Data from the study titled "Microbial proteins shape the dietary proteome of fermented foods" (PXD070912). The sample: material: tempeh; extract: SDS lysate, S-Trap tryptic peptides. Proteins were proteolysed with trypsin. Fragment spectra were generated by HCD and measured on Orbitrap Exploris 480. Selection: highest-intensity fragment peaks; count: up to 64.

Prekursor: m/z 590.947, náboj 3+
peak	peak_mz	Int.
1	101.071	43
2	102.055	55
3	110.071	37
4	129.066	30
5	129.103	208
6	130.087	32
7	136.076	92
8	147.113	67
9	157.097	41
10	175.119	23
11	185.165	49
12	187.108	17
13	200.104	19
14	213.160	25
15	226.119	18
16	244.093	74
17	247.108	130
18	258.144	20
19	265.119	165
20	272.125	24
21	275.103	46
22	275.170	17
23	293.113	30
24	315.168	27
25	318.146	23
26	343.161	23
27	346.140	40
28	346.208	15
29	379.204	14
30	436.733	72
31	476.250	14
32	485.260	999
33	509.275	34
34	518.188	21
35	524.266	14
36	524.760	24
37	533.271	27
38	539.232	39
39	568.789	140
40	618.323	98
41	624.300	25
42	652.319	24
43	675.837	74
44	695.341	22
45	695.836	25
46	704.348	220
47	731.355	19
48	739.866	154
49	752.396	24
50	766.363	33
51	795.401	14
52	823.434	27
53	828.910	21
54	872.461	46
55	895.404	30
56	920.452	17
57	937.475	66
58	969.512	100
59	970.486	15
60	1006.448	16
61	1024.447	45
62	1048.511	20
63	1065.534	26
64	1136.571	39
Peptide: EYAGDVAQNAKDYAQK [high, 99%]
Theoretical neutral mass: 1769.8220 Da
Backbone bonds with an ion: 14 of 15
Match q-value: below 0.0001
Observed mass: 1769.819 Da
Fragment annotation: 101.07 -> imm. Q | 102.06 -> a(1) | 129.07 -> int AG | 129.10 -> y(1)-H2O | 130.09 -> y(1)-NH3 | 136.08 -> imm. Y | 147.11 -> y(1) | 200.10 -> int AQ | 244.09 -> int AGD | 258.14 -> y(2)-NH3 | 265.12 -> a(2) | 272.13 -> int GDV | 275.10 -> b(2)-H2O | 275.17 -> y(2) | 293.11 -> b(2) | 315.17 -> int AKD | 343.16 -> int AGDV | 346.14 -> b(3)-H2O | 346.21 -> y(3) | 509.28 -> y(4) | 518.19 -> b(5)-H2O | 524.27 -> y(9)-H2O²⁺ | 524.76 -> y(9)-NH3²⁺ | 533.27 -> y(9)²⁺ | 568.79 -> y(10)²⁺ | 618.32 -> y(11)²⁺ | 624.30 -> y(5) | 675.84 -> y(12)²⁺ | 695.34 -> y(13)-H2O²⁺ | 695.84 -> y(13)-NH3²⁺ | 704.35 -> y(13)²⁺ | 731.36 -> y(14)-NH3²⁺ | 739.87 -> y(14)²⁺ | 752.40 -> y(6) | 823.43 -> y(7) | 920.45 -> y(8)-NH3 | 937.48 -> y(8) | 1048.51 -> y(9)-NH3 | 1065.53 -> y(9) | 1136.57 -> y(10)